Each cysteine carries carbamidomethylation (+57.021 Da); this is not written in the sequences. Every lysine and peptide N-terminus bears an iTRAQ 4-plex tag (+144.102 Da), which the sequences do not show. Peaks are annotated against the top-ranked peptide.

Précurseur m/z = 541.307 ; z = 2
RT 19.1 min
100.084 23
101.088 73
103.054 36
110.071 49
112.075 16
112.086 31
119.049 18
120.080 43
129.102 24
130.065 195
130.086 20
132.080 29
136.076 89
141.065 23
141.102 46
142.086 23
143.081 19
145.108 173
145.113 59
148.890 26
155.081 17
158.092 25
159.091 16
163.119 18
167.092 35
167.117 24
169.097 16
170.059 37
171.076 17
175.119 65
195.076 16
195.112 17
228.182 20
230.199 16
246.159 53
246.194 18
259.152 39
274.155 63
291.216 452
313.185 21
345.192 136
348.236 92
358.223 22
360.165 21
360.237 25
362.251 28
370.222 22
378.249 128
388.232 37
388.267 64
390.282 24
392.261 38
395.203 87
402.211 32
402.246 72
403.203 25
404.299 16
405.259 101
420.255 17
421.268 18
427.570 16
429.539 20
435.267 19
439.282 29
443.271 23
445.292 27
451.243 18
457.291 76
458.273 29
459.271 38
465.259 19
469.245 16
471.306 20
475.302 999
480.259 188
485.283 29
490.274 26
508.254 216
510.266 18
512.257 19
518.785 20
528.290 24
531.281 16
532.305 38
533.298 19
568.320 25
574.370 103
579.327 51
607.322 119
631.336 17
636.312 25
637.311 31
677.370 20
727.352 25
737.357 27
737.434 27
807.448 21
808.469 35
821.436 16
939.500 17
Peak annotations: 136.076 imm Y | 246.159 a1 | 274.155 b1 | 291.216 y1 | 345.192 b2 | 360.237 y2-H2O | 378.249 y2 | 457.291 y3-H2O | 458.273 y3-NH3 | 475.302 y3 | 480.259 a3 | 508.254 b3 | 532.305 parent-H2O++ | 574.370 y4 | 579.327 a4 | 607.322 b4 | 737.434 y5 | 808.469 y6
Sequence: EAYVPSK
Confidence: 0.99
Matched intensity: 51%; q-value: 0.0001; Protein match: Coronin-1B (CORO1B, Q9BR76); Organism: Homo sapiens; Measured neutral mass: 1080.599 Da

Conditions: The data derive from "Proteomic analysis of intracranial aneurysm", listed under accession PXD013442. The sample under study is from Homo sapiens. The sample: material: brain vessel tissue; groups in itraq mix: control and three intracranial aneurysm subgroups (pooled). The sample was digested using trypsin. Precursors were fragmented using HCD; instrument: LTQ Orbitrap.